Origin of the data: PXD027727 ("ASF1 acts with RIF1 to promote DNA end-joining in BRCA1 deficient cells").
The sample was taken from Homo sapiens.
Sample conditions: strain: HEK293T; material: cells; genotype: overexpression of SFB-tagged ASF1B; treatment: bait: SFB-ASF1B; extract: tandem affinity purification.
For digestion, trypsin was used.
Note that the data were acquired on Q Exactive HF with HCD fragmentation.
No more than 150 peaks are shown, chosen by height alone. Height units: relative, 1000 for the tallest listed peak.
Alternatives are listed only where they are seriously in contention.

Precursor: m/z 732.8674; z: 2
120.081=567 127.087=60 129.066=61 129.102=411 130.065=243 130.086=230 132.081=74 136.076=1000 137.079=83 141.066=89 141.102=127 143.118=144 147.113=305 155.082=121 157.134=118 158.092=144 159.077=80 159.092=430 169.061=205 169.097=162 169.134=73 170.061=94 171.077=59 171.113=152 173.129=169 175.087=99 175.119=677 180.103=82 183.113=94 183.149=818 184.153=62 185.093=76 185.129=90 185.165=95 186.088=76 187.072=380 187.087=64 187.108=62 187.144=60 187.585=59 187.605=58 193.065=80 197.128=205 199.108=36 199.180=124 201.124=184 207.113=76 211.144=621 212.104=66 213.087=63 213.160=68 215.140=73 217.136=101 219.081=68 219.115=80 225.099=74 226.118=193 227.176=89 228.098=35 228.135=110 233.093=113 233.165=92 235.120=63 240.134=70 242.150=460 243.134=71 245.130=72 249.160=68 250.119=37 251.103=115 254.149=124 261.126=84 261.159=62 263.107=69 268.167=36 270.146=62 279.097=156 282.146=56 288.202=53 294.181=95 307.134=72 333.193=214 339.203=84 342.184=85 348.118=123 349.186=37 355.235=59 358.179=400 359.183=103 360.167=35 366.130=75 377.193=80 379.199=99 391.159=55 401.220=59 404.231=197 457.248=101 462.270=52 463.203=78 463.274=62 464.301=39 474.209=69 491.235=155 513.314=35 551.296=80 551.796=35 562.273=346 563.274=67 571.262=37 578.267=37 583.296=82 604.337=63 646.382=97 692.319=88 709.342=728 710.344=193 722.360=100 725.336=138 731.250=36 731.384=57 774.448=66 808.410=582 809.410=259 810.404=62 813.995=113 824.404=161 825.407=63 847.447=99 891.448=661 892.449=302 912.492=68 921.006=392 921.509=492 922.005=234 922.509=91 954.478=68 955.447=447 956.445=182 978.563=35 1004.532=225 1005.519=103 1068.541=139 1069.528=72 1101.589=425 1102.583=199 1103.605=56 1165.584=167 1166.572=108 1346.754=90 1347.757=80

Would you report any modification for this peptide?
Yes, the peptide carries oxidation on M6 and oxidation on W11.

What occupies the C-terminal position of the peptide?
Arginine, R.

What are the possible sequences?
EGLPLM[+15.9949]VFANW[+15.9949]R 0.90

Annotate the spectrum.
175.119: y1
377.193: y2
491.235: y3
562.273: y4
709.342: y5
808.410: y6
955.447: y7
1165.584: y9
583.296: y9 2+
187.072: b2
158.092: y1-NH3
359.183: y2-H2O
360.167: y2-NH3
474.209: y3-NH3
692.319: y5-NH3
891.448: y7-CH4SO
1004.532: y8-CH4SO
1101.589: y9-CH4SO
551.296: y9-CH4SO 2+
169.061: b2-H2O
282.146: b3-H2O
379.199: b4-H2O
159.077: a2
268.167: int. GLP
358.179: int. PLM[+15.9949]
457.248: int. PLM[+15.9949]V
120.081: imm(F)
159.092: imm(W)
551.796: y9-CH4SO 2+ isotope
563.274: y4 isotope
710.344: y5 isotope
809.410: y6 isotope
892.449: y7-CH4SO isotope
956.445: y7 isotope
1102.583: y9-CH4SO isotope

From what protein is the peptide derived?
Acetyl-CoA carboxylase 1 (ACACA, Q13085), residues 2036 to 2047.

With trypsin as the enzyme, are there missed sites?
It has none.

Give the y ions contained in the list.
y1, y2, y3, y4, y5, y6, y7 and y9.

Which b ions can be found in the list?
b2.